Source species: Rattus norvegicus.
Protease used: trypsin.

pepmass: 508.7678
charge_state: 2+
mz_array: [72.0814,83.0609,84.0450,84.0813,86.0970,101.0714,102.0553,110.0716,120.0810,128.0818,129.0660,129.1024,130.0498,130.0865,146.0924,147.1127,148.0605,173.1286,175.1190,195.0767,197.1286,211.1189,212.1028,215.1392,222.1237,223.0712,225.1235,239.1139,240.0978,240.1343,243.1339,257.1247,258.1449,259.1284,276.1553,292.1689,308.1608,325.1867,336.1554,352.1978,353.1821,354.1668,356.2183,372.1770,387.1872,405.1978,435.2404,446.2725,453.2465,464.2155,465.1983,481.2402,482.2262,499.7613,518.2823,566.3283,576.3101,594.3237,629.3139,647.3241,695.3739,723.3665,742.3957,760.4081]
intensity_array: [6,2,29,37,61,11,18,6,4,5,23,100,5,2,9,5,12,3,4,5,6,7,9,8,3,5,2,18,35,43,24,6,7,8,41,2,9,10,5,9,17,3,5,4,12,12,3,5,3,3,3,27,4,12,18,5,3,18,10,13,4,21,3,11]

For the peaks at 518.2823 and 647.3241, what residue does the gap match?
Delta = 129.0418; match: glutamate (E) (residue mass 129.0426).

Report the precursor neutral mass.
Mass (neutral) 1015.521 Da, computed as (m/z − 1.00728) × 2.

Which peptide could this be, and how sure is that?
QQLELEKE (confidence 0.99)

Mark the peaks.
y1	148.06
y2	276.16
y3	405.20
y4	518.28
y5	647.32
y6	760.41
b2	257.12
b7++	435.24
y1-H2O	130.05
y2-H2O	258.14
y2-NH3	259.13
y3-H2O	387.19
y5-H2O	629.31
y6-H2O	742.40
b2-H2O	239.11
b2-NH3	240.10
b3-H2O	352.20
b3-NH3	353.18
b4-H2O	481.24
b4-NH3	482.23
b5-H2O	594.32
b6-H2O	723.37
a1	101.07
precursor-H2O++	499.76
LE-CO internal	215.14
LE-H2O internal	225.12
LE internal	243.13
ELE-H2O internal	354.17
LEL internal	356.22
ELE internal	372.18
imm E-H2O	84.05
imm K-NH3	84.08
imm L/I	86.10
imm E	102.06

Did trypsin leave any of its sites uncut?
The count is 1, after K7.

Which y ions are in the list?
y1, y2, y3, y4, y5 and y6.

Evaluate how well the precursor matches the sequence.
The expected m/z is 508.7666, making the error +2.4 ppm.

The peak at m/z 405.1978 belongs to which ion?
m/z 405.1978 represents y3, namely the last 3 residues (EKE), charge 1+.